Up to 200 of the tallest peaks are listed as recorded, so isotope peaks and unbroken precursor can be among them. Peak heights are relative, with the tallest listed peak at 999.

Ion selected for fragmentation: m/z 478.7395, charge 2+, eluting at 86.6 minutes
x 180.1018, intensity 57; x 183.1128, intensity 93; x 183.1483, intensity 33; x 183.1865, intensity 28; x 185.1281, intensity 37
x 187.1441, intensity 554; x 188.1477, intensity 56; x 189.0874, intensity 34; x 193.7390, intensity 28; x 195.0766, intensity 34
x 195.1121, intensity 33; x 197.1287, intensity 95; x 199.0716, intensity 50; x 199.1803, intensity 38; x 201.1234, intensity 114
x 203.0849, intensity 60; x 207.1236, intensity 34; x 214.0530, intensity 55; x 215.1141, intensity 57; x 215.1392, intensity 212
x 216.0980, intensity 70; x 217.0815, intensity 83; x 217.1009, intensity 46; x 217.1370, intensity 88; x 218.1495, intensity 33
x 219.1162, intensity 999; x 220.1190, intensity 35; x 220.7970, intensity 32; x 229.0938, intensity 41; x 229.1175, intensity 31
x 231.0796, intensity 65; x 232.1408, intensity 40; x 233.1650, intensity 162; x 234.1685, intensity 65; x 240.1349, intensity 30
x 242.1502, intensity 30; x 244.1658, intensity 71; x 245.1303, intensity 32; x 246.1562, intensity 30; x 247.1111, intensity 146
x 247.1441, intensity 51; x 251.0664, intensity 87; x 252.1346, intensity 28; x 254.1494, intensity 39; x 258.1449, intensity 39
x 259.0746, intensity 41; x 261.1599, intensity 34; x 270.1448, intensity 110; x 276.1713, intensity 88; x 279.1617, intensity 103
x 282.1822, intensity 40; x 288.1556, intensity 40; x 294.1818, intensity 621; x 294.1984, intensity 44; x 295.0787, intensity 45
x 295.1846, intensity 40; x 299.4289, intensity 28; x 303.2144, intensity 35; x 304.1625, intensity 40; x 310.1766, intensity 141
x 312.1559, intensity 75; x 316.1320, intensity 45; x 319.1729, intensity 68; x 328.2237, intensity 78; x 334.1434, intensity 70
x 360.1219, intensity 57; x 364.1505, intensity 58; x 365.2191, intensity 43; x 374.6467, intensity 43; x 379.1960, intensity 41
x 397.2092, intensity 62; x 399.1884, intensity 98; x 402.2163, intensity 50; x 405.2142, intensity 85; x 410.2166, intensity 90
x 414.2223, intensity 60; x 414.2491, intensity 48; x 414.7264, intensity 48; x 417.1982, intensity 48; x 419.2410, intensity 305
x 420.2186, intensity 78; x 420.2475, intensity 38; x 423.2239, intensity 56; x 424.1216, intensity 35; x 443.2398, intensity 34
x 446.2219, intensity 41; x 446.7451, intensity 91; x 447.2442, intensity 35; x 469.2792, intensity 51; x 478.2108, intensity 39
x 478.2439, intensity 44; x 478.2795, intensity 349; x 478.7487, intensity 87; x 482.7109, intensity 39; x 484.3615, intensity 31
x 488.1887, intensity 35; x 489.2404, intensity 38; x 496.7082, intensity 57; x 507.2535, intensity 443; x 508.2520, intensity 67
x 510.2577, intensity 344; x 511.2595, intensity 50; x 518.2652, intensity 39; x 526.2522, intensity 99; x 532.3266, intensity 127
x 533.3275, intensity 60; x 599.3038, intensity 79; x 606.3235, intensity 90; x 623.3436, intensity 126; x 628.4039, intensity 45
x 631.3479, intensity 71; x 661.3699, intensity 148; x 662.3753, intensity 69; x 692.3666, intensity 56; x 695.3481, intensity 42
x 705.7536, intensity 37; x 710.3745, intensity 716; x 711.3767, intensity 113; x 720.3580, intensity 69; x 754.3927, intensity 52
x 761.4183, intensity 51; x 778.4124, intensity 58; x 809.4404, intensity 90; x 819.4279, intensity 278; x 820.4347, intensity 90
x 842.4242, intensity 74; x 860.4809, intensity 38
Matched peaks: y2 +FK = 294.1818 | y3 +E = 423.2239 | y4 +S = 510.2577 | y5 +L = 623.3436 | y6 +S = 710.3745 | y7 +V = 809.4404 | b2 +M[Oxidation]V = 247.1111 | b3 +S = 334.1434 | y2-H2O = 276.1713 | y3-H2O = 405.2142 | y6-H2O = 692.3666 | b2-CH4SO = 183.1128 | b3-CH4SO = 270.1448 | b3-H2O = 316.1320 | b6-CH4SO = 599.3038 | a2 = 219.1162 | p-CH4SO++ = 446.7451 | internal SLS = 288.1556 | internal SEF = 364.1505 | internal SLSE = 417.1982 | a2 iso1 = 220.1190 | y2 iso1 = 295.1846 | p-CH4SO++ iso1 = 447.2442 | y4 iso1 = 511.2595 | y6 iso1 = 711.3767
Best hit: M[Oxidation]VSLSEFK, firm, 99%
Modifications: oxidation on M1; Formula: C42H69N9O14S; Precursor mass error: -4.2 ppm; Intensity explained: 36%; Bond coverage: 6 of 7; Source protein: thioredoxin-dependent peroxiredoxin (bcp-2, Q8KAZ7); Residues: 20-27; Protein's organism: Chlorobaculum tepidum; Measured neutral mass: 955.464 Da; Stretches of unproven order: F7-K8
Probable second peptide in the scan: TLLM[Oxidation]MPHHDNVVSTSGR (4+), giving b2 = 215.1392 | y2 = 232.1408 | y3 = 319.1729 | b3 = 328.2237 | y4 = 420.2186 | y5 = 507.2535 | y6 = 606.3235 | y8 = 819.4279

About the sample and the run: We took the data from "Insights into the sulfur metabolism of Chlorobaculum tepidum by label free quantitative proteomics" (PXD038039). The specimen is from Chlorobaculum tepidum TLS. The sample: material: whole cell lysate; time: 40 hours post incubation. Protein digestion was performed with trypsin. Fragmentation was carried out by HCD.